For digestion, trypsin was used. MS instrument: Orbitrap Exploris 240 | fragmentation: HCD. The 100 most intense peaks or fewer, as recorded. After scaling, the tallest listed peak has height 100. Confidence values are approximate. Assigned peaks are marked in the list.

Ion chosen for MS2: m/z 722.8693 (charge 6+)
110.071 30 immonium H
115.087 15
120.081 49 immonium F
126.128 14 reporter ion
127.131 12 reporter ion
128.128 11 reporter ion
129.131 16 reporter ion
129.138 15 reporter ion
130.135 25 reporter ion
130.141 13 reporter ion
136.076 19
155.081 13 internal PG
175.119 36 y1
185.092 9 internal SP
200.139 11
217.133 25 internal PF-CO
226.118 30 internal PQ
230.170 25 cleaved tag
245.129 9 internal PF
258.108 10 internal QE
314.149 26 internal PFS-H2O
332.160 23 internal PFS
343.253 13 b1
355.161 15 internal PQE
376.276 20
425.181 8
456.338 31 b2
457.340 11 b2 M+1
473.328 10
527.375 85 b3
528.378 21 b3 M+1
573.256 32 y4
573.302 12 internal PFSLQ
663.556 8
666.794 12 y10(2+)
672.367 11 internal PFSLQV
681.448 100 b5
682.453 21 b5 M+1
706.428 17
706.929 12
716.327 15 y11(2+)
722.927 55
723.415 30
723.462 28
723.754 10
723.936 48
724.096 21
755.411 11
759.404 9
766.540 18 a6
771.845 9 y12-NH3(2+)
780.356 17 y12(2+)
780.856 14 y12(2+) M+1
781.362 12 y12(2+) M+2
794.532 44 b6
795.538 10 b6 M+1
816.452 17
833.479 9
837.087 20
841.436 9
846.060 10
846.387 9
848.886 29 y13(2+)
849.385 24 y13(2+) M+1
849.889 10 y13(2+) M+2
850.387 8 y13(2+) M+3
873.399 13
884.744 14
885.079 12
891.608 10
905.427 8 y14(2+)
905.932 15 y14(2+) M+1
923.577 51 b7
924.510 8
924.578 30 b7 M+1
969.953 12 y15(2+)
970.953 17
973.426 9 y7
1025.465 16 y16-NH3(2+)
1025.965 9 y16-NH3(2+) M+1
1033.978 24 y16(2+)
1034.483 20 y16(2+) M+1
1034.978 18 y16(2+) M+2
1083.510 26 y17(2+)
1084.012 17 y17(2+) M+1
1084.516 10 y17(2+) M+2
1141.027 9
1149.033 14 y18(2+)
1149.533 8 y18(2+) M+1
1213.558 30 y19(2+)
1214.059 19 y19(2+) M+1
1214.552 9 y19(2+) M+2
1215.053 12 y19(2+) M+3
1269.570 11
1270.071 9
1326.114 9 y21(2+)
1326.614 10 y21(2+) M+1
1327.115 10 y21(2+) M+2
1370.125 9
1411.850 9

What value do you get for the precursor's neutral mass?
(m/z − 1.00728) × 6 = 4331.172 Da.

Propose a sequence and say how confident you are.
[+229.1629]-ILAPGIEPFSLQVSPQEMVQEIHQVLMDREDTC[+57.0215]HR (99%)

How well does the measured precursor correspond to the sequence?
Calculated m/z: 722.8690; error: +0.4 ppm.

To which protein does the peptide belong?
Clustered mitochondria protein homolog (Cluh, Q5SW19), residues 52 to 86.